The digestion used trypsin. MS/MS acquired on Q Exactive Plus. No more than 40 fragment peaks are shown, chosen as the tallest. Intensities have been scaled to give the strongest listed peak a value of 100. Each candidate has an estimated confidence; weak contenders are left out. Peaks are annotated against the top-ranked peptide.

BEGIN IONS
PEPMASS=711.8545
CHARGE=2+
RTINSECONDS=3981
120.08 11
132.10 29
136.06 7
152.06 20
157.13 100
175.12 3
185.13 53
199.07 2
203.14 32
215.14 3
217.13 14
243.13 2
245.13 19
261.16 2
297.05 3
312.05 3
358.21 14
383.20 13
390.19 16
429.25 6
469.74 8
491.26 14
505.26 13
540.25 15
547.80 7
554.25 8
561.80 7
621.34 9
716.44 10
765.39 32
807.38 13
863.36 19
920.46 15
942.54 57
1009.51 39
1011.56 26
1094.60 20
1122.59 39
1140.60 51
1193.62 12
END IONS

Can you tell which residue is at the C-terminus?
The residue is leucine or isoleucine (L/I).

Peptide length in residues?
A total of 12 residues.

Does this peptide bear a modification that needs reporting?
Yes. Modification(s): phosphorylation on S4.

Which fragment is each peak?
y1 132.10
y2 203.14
y6 716.44
y8 942.54
b2 185.13
b7 863.36
b9 2+ 554.25
y9-H3PO4 1011.56
y10-H3PO4 1140.60
b7-H3PO4 765.39
b9-H3PO4 1009.51
b9-H3PO4 2+ 505.26
b10-H3PO4 1122.59
b10-H3PO4 2+ 561.80
b11-H3PO4 1193.62
a2 157.13
int. LE-CO 215.14
int. PF-CO 217.13
int. LE 243.13
int. PF 245.13
int. FL 261.16
int. ES(+79.97) 297.05
int. PFL 358.21
int. PFLA 429.25
F immonium 120.08

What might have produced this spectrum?
ALES(+79.97)PERPFLAI (prob. 0.99)

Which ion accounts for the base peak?
The ion a2 gives the peak at m/z 157.13; it corresponds to the first 2 residues (AL), charge 1+, minus CO.

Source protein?
Phosphoglycerate kinase 1 (PGK1, P00558), residues 200 to 211.